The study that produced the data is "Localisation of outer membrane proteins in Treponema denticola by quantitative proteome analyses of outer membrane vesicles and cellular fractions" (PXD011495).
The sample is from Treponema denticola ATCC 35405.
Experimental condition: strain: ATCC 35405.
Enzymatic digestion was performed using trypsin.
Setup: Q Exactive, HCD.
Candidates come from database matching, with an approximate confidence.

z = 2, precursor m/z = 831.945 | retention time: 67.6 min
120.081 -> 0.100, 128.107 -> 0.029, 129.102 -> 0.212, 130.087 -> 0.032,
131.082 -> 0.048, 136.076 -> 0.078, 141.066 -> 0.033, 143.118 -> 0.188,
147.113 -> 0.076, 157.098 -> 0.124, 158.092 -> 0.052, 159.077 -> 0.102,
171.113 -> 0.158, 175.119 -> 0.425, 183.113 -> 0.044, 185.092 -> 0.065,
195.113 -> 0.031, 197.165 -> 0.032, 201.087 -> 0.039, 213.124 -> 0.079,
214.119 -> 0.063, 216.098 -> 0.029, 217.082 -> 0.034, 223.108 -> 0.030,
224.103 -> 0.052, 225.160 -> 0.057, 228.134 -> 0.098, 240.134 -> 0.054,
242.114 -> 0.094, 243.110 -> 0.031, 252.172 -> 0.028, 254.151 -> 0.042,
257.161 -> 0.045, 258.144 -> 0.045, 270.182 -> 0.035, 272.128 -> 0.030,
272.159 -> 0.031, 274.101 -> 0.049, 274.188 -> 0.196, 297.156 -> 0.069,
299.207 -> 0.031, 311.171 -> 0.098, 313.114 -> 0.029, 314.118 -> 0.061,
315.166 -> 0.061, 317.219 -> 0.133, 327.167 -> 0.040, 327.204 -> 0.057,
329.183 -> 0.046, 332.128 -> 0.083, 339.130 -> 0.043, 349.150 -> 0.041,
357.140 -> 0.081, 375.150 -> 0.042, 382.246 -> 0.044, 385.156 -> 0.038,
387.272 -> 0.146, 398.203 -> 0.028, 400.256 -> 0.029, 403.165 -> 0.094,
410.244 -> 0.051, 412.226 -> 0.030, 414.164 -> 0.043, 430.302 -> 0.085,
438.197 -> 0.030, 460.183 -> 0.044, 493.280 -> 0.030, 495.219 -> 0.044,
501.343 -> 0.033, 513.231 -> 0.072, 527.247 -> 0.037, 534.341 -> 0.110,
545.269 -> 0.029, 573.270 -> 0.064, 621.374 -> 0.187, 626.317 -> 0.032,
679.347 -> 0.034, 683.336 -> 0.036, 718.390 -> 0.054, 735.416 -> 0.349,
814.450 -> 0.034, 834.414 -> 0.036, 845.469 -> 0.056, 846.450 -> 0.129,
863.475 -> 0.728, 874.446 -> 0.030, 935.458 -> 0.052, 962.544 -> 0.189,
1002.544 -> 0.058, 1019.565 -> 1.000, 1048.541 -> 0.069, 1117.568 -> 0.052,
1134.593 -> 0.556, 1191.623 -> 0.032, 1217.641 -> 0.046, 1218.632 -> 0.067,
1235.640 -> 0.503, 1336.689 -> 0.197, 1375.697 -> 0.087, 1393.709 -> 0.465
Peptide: VGIGTTDGVQNSFIVR
How sure: 99%
PTMs: none; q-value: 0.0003; Source protein: Flagellar hook protein FlgE (flgE, F7IUZ4); Position in protein: 249-264; Protein's organism: Treponema denticola; Observed mass: 1661.875 Da; Residues the ladder does not order: V1-G2
Fragment annotation:
m/z 175.119: y1
m/z 274.188: y2
m/z 387.272: y3
m/z 534.341: y4
m/z 621.374: y5
m/z 735.416: y6
m/z 863.475: y7
m/z 962.544: y8
m/z 1019.565: y9
m/z 1134.593: y10
m/z 1235.640: y11
m/z 1336.689: y12
m/z 1393.709: y13
m/z 157.098: b2
m/z 270.182: b3
m/z 327.204: b4
m/z 158.092: y1-NH3
m/z 257.161: y2-NH3
m/z 718.390: y6-NH3
m/z 845.469: y7-H2O
m/z 846.450: y7-NH3
m/z 1002.544: y9-NH3
m/z 1117.568: y10-NH3
m/z 1217.641: y11-H2O
m/z 1375.697: y13-H2O
m/z 252.172: b3-H2O
m/z 410.244: b5-H2O
m/z 626.317: b7-H2O
m/z 683.336: b8-H2O
m/z 129.102: a2
m/z 299.207: a4
m/z 131.082: internal GT-CO
m/z 141.066: internal GT-H2O
m/z 143.118: internal GI-CO
m/z 159.077: internal GT
m/z 171.113: internal GI
m/z 217.082: internal TD
m/z 228.134: internal VQ
m/z 243.110: internal QN
m/z 254.151: internal IGT-H2O
m/z 272.159: internal IGT
m/z 274.101: internal TDG
m/z 329.183: internal GIGT
m/z 349.150: internal NSF
m/z 375.150: internal GTTD
m/z 120.081: imm F